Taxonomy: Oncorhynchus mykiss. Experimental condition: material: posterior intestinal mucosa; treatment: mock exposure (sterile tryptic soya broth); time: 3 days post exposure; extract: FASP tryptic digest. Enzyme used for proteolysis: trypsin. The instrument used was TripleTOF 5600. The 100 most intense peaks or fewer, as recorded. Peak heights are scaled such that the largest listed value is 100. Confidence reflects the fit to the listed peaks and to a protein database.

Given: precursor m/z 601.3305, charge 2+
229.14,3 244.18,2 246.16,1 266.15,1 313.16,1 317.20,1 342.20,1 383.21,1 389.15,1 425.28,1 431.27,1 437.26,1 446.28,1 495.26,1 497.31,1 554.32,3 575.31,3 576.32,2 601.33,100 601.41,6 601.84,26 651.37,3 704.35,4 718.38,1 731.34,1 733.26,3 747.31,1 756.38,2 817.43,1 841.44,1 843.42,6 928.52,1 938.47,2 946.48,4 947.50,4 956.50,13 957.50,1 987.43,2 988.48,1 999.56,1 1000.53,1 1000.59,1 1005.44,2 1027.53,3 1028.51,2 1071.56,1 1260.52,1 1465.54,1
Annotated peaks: 575.31: y(5); 704.35: y(6) +E; 817.43: y(7) +L; 946.48: y(8) +E; 756.38: b(6); 843.42: b(7) +S; 956.50: b(8) +L; 1027.53: b(9) +A; 601.33: prec++; 601.84: prec++ isotope; 957.50: b(8) isotope
ID: VRELEESLAR (99%)
Formula: C50H88N16O18
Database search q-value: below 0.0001
Measured neutral mass: 1200.646 Da